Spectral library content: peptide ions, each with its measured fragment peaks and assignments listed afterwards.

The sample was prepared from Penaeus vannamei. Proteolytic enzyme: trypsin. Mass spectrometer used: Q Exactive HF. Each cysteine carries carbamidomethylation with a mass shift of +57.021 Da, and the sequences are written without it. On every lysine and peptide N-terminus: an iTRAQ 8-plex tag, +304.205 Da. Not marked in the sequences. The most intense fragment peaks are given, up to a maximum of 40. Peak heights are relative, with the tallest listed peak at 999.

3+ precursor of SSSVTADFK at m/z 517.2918
110.07 : 447
139.09 : 115
141.09 : 246
145.10 : 267
147.11 : 207
153.11 : 119
157.10 : 188
158.08 : 119
159.10 : 225
160.09 : 168
173.09 : 146 (TA internal)
201.18 : 254
203.18 : 269
219.19 : 220
221.19 : 236
288.12 : 127 (TAD internal)
305.21 : 181 (tag ion)
320.19 : 158
350.21 : 208
362.24 : 140
364.20 : 151
368.70 : 110
374.71 : 161
377.70 : 118
378.71 : 135
383.71 : 179
428.73 : 267
451.31 : 999 (y1)
479.27 : 117 (b2)
548.29 : 419 (b3-H2O)
566.30 : 506 (b3)
590.34 : 128
598.38 : 501 (y2)
629.34 : 177
647.36 : 133 (b4-H2O)
665.37 : 306 (b4)
713.41 : 280 (y3)
748.41 : 211 (b5-H2O)
766.42 : 113 (b5)
952.48 : 141 (b7)
Conf.: 99%

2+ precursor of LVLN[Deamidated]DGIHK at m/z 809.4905
110.07 : 403 (imm(H))
139.09 : 128
141.09 : 320
143.10 : 202
145.10 : 285
147.11 : 316
149.12 : 160
159.09 : 165
159.10 : 132
161.11 : 127
163.11 : 169
175.12 : 427
189.09 : 156
201.18 : 592
203.18 : 391
205.19 : 214
219.19 : 441
221.19 : 306
223.20 : 165
270.14 : 135
305.21 : 404
323.22 : 190
390.30 : 138 (a1)
404.27 : 128
418.29 : 999 (b1)
451.31 : 576 (y1)
489.37 : 102 (a2)
517.36 : 614 (b2)
588.37 : 264 (y2)
630.45 : 236 (b3)
694.35 : 495
745.47 : 242 (b4)
758.48 : 296 (y4)
860.50 : 150 (b5)
873.50 : 261 (y5)
988.53 : 270 (y6)
1101.62 : 199 (y7)
1200.68 : 141 (y8)
1313.77 : 295
1473.74 : 252
Conf.: 99%

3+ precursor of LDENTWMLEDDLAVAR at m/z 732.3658
104.05 : 110 (imm(M))
141.09 : 384
147.11 : 411
159.09 : 548 (imm(W))
175.12 : 307 (y1)
203.18 : 453
221.19 : 321
305.21 : 244
408.25 : 114
436.25 : 569
451.32 : 142
507.28 : 190
529.34 : 168 (y5)
533.32 : 121 (b2)
548.37 : 265
578.34 : 329
615.36 : 228
636.33 : 226
644.38 : 113 (y6)
714.43 : 189
749.41 : 143
759.40 : 167 (y7)
776.40 : 108 (b4)
827.51 : 226
848.48 : 113
859.44 : 130 (b5-H2O)
877.45 : 205 (b5)
888.45 : 200 (y8)
905.50 : 128
956.55 : 203
1001.53 : 236 (y9)
1027.59 : 565
1063.53 : 110 (b6)
1093.54 : 146
1132.56 : 137 (y10)
1158.63 : 999
1242.64 : 226
1244.64 : 117
1316.73 : 356
1318.72 : 150
Conf.: 99%